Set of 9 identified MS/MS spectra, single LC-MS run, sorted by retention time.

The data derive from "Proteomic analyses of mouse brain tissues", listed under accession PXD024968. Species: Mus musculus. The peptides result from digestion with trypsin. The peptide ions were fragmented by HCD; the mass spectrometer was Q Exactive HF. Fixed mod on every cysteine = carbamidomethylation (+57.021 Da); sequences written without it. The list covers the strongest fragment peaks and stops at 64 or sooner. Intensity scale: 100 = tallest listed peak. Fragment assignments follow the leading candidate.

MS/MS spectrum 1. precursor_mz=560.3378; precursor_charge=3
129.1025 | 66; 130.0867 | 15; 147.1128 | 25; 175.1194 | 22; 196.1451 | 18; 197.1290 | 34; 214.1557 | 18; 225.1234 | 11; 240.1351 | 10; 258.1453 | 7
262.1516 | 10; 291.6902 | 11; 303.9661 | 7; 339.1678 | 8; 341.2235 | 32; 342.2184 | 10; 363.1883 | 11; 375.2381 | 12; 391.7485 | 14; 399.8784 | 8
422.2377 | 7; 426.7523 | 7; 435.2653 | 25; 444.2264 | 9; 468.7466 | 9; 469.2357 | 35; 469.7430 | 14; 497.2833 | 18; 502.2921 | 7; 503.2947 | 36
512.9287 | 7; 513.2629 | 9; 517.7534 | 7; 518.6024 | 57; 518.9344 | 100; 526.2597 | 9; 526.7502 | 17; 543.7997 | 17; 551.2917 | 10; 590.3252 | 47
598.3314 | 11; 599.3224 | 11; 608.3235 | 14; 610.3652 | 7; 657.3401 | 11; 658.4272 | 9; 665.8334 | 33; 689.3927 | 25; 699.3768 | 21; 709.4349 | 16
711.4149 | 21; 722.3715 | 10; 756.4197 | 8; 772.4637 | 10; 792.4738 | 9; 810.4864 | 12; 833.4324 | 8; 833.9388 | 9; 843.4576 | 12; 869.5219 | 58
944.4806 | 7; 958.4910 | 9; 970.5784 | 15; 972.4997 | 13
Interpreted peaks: 147.1128 -> y1 +K | 658.4272 -> y6 | 772.4637 -> y7 +N | 869.5219 -> y8 +P | 435.2653 -> y8²⁺ | 970.5784 -> y9 +T | 497.2833 -> b4 | 610.3652 -> b5 +I | 709.4349 -> b6 +V | 810.4864 -> b7 +T | 129.1025 -> y1-H2O | 130.0867 -> y1-NH3 | 426.7523 -> y8-NH3²⁺ | 689.3927 -> y13-NH3²⁺ | 240.1351 -> b4-H2O²⁺ | 792.4738 -> b7-H2O | 502.2921 -> b9-H2O²⁺
Peptide: RKPDIVTPNGLNVKK - almost certain
Theoretical neutral mass: 1677.9890 Da; Protein's organism: Mus musculus; Order not shown by the fragments: R1-D4, G10-K14

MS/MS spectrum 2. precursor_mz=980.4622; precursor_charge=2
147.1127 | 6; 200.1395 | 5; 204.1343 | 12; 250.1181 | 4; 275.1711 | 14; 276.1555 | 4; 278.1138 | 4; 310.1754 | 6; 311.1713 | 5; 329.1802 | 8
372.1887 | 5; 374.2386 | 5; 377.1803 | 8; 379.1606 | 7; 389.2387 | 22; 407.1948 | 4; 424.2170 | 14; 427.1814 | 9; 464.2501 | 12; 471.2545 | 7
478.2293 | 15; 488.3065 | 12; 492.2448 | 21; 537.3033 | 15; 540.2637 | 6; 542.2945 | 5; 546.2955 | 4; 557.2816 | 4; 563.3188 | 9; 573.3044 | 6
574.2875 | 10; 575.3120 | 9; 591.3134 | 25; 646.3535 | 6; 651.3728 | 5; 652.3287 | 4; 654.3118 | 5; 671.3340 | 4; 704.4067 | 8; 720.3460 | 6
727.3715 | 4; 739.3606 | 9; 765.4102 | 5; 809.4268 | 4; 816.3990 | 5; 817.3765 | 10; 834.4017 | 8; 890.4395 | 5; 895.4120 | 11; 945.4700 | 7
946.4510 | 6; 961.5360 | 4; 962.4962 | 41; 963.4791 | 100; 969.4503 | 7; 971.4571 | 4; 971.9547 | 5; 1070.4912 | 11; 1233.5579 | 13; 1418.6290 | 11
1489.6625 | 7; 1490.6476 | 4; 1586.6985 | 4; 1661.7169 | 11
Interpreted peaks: 147.1127 -> y1 +K | 204.1343 -> y2 +G | 275.1711 -> y3 +A | 374.2386 -> y4 +V | 575.3120 -> y6 +SN | 646.3535 -> y7 +A | 809.4268 -> y8 +Y | 969.4503 -> y9 +C | 1070.4912 -> y10 +T | 1233.5579 -> y11 +Y | 1418.6290 -> y13 +GQ | 1489.6625 -> y14 +A | 1661.7169 -> y16 +GD | 895.4120 -> y17²⁺ +K | 471.2545 -> b5 | 542.2945 -> b6 +A | 727.3715 -> b8 +GQ | 890.4395 -> b9 +Y | 1586.6985 -> b15 | 971.4571 -> prec-H2O²⁺ | 971.9547 -> prec-NH3²⁺ | 372.1887 -> internal-AKGD
Peptide: VAKGDAGQYTCYASNVAGK - almost certain
Theoretical neutral mass: 1958.9156 Da; Protein's organism: Mus musculus; Order not shown by the fragments: V1-A2, G4-D5, G7-Q8, S14-N15

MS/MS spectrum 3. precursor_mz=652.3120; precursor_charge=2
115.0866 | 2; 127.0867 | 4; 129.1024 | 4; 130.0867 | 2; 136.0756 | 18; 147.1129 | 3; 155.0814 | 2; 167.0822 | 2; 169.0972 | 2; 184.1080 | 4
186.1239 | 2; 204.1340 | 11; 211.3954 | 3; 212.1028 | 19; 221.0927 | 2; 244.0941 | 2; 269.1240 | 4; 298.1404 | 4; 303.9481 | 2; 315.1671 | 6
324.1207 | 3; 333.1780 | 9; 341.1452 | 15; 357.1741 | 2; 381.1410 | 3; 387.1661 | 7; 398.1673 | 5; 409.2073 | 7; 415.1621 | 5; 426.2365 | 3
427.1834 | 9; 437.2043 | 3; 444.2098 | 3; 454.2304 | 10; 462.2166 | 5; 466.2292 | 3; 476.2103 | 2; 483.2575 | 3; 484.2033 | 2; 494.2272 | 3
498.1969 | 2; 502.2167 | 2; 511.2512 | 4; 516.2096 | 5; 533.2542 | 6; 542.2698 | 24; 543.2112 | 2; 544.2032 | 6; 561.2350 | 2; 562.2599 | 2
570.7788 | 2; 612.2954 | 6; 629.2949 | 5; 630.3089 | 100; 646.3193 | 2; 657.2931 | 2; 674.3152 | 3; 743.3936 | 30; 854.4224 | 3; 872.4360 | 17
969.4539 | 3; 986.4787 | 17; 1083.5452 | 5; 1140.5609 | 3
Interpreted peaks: 147.1129 -> y1 +K | 204.1340 -> y2 +G | 333.1780 -> y3 +E | 462.2166 -> y4 +E | 533.2542 -> y5 +A | 630.3089 -> y6 +P | 743.3936 -> y7 +L | 872.4360 -> y8 +E | 986.4787 -> y9 +N | 1083.5452 -> y10 +P | 542.2698 -> y10²⁺ | 1140.5609 -> y11 +G | 570.7788 -> y11²⁺ | 221.0927 -> b2 +YG | 561.2350 -> b5 +PNE | 674.3152 -> b6 +L | 129.1024 -> y1-H2O | 130.0867 -> y1-NH3 | 186.1239 -> y2-H2O | 315.1671 -> y3-H2O | 444.2098 -> y4-H2O | 612.2954 -> y6-H2O | 854.4224 -> y8-H2O | 969.4539 -> y9-NH3 | 562.2599 -> y11-NH3²⁺ | 415.1621 -> b4-NH3 | 544.2032 -> b5-NH3 | 657.2931 -> b6-NH3 | 646.3193 -> a6 | 127.0867 -> internal-GP-CO | 155.0814 -> internal-GP | 169.0972 -> internal-PA | 184.1080 -> internal-PN-CO | 212.1028 -> internal-PN | 244.0941 -> internal-NE | 269.1240 -> internal-GPN | 298.1404 -> internal-PAE | 341.1452 -> internal-PNE | 357.1741 -> internal-NEL | 398.1673 -> internal-GPNE | 427.1834 -> internal-PAEE | 454.2304 -> internal-PNEL | 484.2033 -> internal-PAEEG | 136.0756 -> imm. Y
Peptide: YGPNELPAEEGK - almost certain
Theoretical neutral mass: 1302.6092 Da; Protein's organism: Mus musculus; Order not shown by the fragments: none

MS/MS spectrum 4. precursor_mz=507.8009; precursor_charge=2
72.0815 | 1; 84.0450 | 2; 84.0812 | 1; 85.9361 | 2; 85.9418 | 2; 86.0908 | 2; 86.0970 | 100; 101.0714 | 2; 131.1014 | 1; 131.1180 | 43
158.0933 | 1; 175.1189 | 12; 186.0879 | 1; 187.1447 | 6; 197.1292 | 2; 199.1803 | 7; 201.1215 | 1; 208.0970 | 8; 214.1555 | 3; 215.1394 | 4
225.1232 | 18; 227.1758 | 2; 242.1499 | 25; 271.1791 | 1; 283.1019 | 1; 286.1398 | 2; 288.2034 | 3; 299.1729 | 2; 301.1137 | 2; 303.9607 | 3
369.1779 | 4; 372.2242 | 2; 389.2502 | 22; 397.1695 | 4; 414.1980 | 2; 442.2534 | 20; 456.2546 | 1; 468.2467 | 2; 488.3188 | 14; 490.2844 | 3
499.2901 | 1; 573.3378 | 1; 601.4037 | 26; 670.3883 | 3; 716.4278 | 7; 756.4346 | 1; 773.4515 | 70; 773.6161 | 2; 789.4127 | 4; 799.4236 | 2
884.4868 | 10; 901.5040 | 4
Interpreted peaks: 175.1189 -> y1 +R | 288.2034 -> y2 +I | 389.2502 -> y3 +T | 488.3188 -> y4 +V | 601.4037 -> y5 +L | 716.4278 -> y6 +D | 773.4515 -> y7 +G | 901.5040 -> y8 +Q | 242.1499 -> b2 +LQ | 299.1729 -> b3 +G | 414.1980 -> b4 +D | 158.0933 -> y1-NH3 | 372.2242 -> y3-NH3 | 884.4868 -> y8-NH3 | 442.2534 -> y8-H2O²⁺ | 225.1232 -> b2-NH3 | 397.1695 -> b4-NH3 | 214.1555 -> a2 | 271.1791 -> a3 | 499.2901 -> prec-NH3²⁺ | 186.0879 -> internal-QG | 187.1447 -> internal-TI-CO | 197.1292 -> internal-TI-H2O | 201.1215 -> internal-VT | 215.1394 -> internal-TI | 286.1398 -> internal-GDL | 301.1137 -> internal-QGD | 72.0815 -> imm. V | 84.0450 -> imm. Q-NH3 | 86.0970 -> imm. L/I | 101.0714 -> imm. Q
Peptide: LQGDLVTIR - almost certain
Theoretical neutral mass: 1013.5869 Da; Protein's organism: Mus musculus; Order not shown by the fragments: none

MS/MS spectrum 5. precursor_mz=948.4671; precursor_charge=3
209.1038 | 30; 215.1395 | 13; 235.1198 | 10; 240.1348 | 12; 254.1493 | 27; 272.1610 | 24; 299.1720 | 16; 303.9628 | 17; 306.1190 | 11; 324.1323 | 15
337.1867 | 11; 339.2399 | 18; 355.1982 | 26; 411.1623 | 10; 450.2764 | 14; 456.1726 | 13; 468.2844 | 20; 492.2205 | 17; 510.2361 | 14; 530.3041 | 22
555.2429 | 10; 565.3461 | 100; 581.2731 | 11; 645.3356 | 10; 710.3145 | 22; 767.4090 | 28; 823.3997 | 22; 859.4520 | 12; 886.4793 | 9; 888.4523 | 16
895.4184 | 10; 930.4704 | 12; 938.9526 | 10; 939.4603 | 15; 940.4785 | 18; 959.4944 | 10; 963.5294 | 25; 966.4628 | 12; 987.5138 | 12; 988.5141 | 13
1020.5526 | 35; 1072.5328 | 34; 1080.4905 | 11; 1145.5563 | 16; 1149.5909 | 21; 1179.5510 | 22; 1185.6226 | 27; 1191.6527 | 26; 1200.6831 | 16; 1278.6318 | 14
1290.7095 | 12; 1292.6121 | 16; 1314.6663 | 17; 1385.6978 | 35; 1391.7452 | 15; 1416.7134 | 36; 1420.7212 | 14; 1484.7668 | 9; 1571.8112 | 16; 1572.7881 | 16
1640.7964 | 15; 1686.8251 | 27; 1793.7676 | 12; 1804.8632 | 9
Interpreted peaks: 565.3461 -> y5 | 767.4090 -> y7 +SD | 963.5294 -> y9 +PV | 1020.5526 -> y10 +G | 1149.5909 -> y11 +E | 1278.6318 -> y12 +E | 1640.7964 -> y15 +SFQ | 1179.5510 -> y22²⁺ | 272.1610 -> b3 +LGT | 254.1493 -> b3-H2O | 456.1726 -> internal-PDGAD | 555.2429 -> internal-PDGADV
Peptide: LGTITPDGADVYSFQEEGPVSDPHLAK - highly likely
Theoretical neutral mass: 2842.3661 Da; Protein's organism: Mus musculus; Order not shown by the fragments: L1-T3, I4-T5, P6-Y12, S13-Q15, P19-V20, S21-D22, P23-K27

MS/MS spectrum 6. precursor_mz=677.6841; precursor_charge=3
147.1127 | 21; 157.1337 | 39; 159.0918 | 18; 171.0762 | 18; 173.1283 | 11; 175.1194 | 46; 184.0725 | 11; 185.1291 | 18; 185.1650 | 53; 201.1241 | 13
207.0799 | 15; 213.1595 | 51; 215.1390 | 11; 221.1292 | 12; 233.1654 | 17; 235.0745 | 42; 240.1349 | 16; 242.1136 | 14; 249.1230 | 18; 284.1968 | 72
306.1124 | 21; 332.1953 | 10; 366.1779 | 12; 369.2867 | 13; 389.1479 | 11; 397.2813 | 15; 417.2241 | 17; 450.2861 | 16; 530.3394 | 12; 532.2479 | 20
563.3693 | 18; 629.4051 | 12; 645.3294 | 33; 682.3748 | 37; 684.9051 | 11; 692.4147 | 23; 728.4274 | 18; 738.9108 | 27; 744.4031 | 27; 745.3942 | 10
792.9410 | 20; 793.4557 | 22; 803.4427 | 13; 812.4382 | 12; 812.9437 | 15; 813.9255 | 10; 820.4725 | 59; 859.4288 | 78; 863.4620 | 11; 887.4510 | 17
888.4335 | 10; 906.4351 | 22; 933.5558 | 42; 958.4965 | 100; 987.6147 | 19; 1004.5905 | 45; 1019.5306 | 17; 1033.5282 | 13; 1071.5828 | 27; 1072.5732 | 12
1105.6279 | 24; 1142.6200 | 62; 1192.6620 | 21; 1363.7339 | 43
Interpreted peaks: 147.1127 -> y1 +K | 906.4351 -> y8 | 887.4510 -> y16²⁺ | 240.1349 -> b3-H2O
Peptide: GSIFNLGSHVLSLEQGNMK - highly likely; alternatively M[Oxidation]SATFIGNSTAIQELFKR via the M+1 peak - less likely
Theoretical neutral mass: 2030.0255 Da; Protein's organism: Mus musculus; Order not shown by the fragments: G1-I3, F4-L11, S12-M18
Probably mixed in: LVAIVDVIDQNR/2 at m/z 677.89, with 175.1194 -> y1 | 213.1595 -> b2 | 284.1968 -> b3 | 397.2813 -> b4 | 532.2479 -> y4 | 645.3294 -> y5 | 744.4031 -> y6 | 859.4288 -> y7 | 958.4965 -> y8 | 1071.5828 -> y9 | 1142.6200 -> y10

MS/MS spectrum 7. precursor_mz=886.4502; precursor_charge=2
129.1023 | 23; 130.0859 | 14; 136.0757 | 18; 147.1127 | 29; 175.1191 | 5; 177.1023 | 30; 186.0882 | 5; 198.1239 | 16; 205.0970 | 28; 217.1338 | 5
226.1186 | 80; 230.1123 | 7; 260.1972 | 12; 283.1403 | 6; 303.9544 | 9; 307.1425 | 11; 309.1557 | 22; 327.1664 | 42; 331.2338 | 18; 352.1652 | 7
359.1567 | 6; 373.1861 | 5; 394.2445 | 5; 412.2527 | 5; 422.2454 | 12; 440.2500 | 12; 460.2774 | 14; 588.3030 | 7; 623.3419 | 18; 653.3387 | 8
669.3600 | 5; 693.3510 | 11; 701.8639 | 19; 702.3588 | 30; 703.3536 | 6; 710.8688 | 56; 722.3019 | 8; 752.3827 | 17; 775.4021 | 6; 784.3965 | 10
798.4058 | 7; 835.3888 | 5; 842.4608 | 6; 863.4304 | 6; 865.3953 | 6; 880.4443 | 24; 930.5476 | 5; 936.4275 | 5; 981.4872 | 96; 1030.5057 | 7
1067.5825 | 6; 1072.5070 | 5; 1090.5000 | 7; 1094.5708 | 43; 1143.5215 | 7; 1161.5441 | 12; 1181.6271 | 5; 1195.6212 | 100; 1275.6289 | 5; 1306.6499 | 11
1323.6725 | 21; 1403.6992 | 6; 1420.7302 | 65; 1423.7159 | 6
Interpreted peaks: 147.1127 -> y1 +K | 260.1972 -> y2 +I | 331.2338 -> y3 +A | 460.2774 -> y4 +E | 623.3419 -> y5 +Y | 752.3827 -> y6 +E | 880.4443 -> y7 +Q | 981.4872 -> y8 +T | 1094.5708 -> y9 +I | 1195.6212 -> y10 +T | 1323.6725 -> y11 +Q | 1420.7302 -> y12 +P | 710.8688 -> y12²⁺ | 784.3965 -> y13²⁺ +F | 205.0970 -> b2 +GF | 352.1652 -> b3 +F | 129.1023 -> y1-H2O | 130.0859 -> y1-NH3 | 1306.6499 -> y11-NH3 | 653.3387 -> y11-H2O²⁺ | 1403.6992 -> y12-NH3 | 701.8639 -> y12-H2O²⁺ | 702.3588 -> y12-NH3²⁺ | 775.4021 -> y13-H2O²⁺ | 177.1023 -> a2 | 198.1239 -> internal-PQ-CO | 226.1186 -> internal-PQ | 230.1123 -> internal-QT | 309.1557 -> internal-PQT-H2O | 327.1664 -> internal-PQT | 359.1567 -> internal-TQE | 373.1861 -> internal-FPQ | 440.2500 -> internal-PQTI | 669.3600 -> internal-PQTITQ | 136.0757 -> imm. Y
Peptide: GFFPQTITQEYEAIK - almost certain
Theoretical neutral mass: 1770.8829 Da; Protein's organism: Mus musculus; Order not shown by the fragments: G1-F2

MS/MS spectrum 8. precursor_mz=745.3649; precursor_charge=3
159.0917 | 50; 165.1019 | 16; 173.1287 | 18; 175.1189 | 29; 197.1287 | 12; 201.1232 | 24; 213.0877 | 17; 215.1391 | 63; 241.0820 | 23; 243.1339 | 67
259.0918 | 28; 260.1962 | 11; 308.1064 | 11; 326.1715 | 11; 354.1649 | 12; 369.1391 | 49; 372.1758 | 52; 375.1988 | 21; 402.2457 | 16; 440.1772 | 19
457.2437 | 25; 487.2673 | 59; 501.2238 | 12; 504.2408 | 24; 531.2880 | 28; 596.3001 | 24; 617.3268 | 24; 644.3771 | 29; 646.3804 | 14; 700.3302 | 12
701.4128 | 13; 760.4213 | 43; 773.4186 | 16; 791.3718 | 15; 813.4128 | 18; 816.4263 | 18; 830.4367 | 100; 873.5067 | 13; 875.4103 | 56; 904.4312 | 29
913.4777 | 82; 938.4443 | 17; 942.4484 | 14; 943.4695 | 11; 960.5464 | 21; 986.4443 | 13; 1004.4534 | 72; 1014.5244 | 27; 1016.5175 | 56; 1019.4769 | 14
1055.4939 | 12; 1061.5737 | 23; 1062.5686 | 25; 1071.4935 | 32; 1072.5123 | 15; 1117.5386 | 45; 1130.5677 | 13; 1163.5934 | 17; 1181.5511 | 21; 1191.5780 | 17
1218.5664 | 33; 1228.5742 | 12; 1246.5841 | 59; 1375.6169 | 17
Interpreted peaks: 175.1189 -> y1 +R | 402.2457 -> y3 +VQ | 531.2880 -> y4 +E | 644.3771 -> y5 +L | 773.4186 -> y6 +E | 830.4367 -> y7 +G | 1016.5175 -> y8 +W | 1163.5934 -> y9 +F | 700.3302 -> b8 | 813.4128 -> b9 +L | 942.4484 -> b10 +E | 1071.4935 -> b11 +E | 1218.5664 -> b12 +F | 159.0917 -> imm. W
Peptide: KEEAGGAGLEEFWGELEVQR - almost certain
Theoretical neutral mass: 2233.0651 Da; Protein's organism: Mus musculus; Order not shown by the fragments: K1-G8, V18-Q19
Probably mixed in: IEELEEEIEAER/2 at m/z 744.86, with 243.1339 -> b2 | 372.1758 -> b3 | 375.1988 -> y3 | 504.2408 -> y4 | 617.3268 -> y5 | 875.4103 -> y7 | 1004.4534 -> y8 | 1117.5386 -> y9 | 1246.5841 -> y10 | 1375.6169 -> y11

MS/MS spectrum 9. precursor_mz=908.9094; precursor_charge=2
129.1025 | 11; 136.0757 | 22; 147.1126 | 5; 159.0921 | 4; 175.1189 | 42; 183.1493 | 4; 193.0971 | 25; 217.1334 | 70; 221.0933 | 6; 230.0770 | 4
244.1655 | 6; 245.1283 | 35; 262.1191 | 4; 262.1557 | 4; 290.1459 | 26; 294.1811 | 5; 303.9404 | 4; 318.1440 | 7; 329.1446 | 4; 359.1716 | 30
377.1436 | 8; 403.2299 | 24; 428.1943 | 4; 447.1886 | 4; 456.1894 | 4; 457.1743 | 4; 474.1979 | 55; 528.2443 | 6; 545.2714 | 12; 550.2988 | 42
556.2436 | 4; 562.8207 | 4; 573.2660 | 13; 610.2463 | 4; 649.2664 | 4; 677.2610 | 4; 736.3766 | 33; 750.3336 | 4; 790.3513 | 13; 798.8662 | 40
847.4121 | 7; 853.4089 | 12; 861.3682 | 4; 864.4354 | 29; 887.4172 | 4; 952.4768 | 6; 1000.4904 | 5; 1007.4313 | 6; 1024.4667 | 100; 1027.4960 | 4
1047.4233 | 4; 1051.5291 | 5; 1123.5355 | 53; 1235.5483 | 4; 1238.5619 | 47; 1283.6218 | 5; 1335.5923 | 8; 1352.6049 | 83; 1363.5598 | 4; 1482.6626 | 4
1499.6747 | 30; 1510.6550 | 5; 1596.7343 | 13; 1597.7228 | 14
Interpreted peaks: 175.1189 -> y1 +R | 290.1459 -> y2 +D | 403.2299 -> y3 +I | 550.2988 -> y4 +F | 736.3766 -> y5 +W | 864.4354 -> y6 +Q | 1024.4667 -> y7 +C | 1123.5355 -> y8 +V | 1238.5619 -> y9 +D | 1352.6049 -> y10 +N | 1499.6747 -> y11 +F | 750.3336 -> y11²⁺ | 1596.7343 -> y12 +P | 798.8662 -> y12²⁺ | 221.0933 -> b2 +GY | 318.1440 -> b3 +P | 847.4121 -> y6-NH3 | 1007.4313 -> y7-NH3 | 790.3513 -> y12-NH3²⁺ | 677.2610 -> b6-NH3 | 1510.6550 -> b12-NH3 | 193.0971 -> a2 | 217.1334 -> internal-PF-CO | 230.0770 -> internal-ND | 245.1283 -> internal-PF | 262.1191 -> internal-FN | 329.1446 -> internal-NDV | 359.1716 -> internal-PFN | 377.1436 -> internal-FND | 474.1979 -> internal-PFND | 573.2660 -> internal-PFNDV | 136.0757 -> imm. Y | 159.0921 -> imm. W
Peptide: GYPFNDVCQWFIDR - almost certain
Theoretical neutral mass: 1815.8039 Da; Protein's organism: Mus musculus; Order not shown by the fragments: G1-Y2